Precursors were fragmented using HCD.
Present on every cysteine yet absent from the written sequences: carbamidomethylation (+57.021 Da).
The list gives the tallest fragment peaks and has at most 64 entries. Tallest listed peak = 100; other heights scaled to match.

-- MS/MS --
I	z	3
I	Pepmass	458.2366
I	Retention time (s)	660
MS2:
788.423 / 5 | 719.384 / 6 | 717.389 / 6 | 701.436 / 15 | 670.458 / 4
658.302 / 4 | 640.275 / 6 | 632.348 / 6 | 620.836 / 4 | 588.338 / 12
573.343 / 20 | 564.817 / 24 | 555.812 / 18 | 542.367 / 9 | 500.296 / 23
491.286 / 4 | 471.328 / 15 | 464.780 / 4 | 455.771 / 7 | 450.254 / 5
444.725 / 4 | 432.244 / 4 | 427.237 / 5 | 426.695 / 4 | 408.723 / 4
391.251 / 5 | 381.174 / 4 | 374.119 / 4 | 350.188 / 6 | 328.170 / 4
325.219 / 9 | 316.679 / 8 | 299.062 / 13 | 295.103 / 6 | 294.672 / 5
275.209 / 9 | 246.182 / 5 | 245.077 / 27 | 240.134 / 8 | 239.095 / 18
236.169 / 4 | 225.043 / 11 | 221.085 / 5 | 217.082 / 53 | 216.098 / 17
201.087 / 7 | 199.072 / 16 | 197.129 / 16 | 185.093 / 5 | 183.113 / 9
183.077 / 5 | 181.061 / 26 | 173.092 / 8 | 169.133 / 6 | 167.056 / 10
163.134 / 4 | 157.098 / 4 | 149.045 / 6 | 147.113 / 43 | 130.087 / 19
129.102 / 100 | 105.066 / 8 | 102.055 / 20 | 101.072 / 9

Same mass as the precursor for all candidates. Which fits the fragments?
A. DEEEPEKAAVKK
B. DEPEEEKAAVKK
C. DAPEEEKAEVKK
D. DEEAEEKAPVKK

Candidate D. Ion types: b and y; matched: 6 for A, 4 for B, 2 for C and 11 for D.

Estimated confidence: 0.99
Peaks accounted for: 102.055 (imm(E)) | 129.102 (y_1-H2O) | 130.087 (y_1-NH3) | 147.113 (y_1) | 217.082 (a_2) | 236.169 (y_4^2) | 245.077 (b_2) | 275.209 (y_2) | 374.119 (b_3) | 391.251 (y_7-H2O^2) | 455.771 (y_8-H2O^2) | 464.780 (y_8^2) | 471.328 (y_4) | 491.286 (y_9-H2O^2) | 500.296 (y_9^2) | 542.367 (y_5) | 555.812 (y_10-H2O^2) | 564.817 (y_10^2) | 670.458 (y_6)